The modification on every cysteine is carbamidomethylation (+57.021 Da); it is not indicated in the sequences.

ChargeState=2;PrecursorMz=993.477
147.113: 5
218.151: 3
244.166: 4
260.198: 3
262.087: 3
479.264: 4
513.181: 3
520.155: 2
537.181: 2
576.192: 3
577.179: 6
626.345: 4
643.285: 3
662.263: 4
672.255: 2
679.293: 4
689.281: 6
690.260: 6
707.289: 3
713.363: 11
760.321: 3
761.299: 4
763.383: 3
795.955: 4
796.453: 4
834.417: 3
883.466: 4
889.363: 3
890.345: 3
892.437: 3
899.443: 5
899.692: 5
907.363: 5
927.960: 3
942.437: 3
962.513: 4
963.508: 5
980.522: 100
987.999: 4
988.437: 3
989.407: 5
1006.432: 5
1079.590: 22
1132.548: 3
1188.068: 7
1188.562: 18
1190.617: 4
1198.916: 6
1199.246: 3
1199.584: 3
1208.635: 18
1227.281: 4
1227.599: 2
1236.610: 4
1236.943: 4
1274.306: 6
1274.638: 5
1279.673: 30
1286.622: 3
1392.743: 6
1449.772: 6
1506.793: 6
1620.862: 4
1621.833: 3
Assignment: SMM[Oxidation]NGGLAEVPGLSFNFAK (prob. 65%); alternatively SM[Oxidation]MNGGLAEVPGLSFNFAK (prob. 35%)
Same sequence; the site is what is uncertain.
Protein's organism: Mus musculus
Peaks accounted for, assuming the first: 147.113 -> y1+, 218.151 -> y2+, 262.087 -> int M[Oxidation]N, 479.264 -> y4+, 520.155 -> b5-NH3+, 537.181 -> b5+, 576.192 -> b6-H2O+, 577.179 -> b6-NH3+, 643.285 -> b7-CH4SO+, 679.293 -> a7+, 689.281 -> b7-H2O+, 690.260 -> b7-NH3+, 707.289 -> b7+, 713.363 -> y6+, 760.321 -> b8-H2O+, 761.299 -> b8-NH3+, 883.466 -> y8+, 889.363 -> b9-H2O+, 890.345 -> b9-NH3+, 907.363 -> b9+, 942.437 -> b10-CH4SO+, 962.513 -> y9-H2O+, 963.508 -> y9-NH3+, 980.522 -> y9+, 988.437 -> b10-H2O+, 989.407 -> b10-NH3+, 1006.432 -> b10+, 1079.590 -> y10+, 1190.617 -> y11-H2O+, 1208.635 -> y11+, 1279.673 -> y12+, 1392.743 -> y13+, 1449.772 -> y14+, 1506.793 -> y15+, 1620.862 -> y16+

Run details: This sample is of Mus musculus origin. Recorded for this sample: material: primary hepatocytes; genotype: liver-specific Cluh knockout. Enzyme: trypsin. How were the spectra acquired? On Q Exactive, using HCD.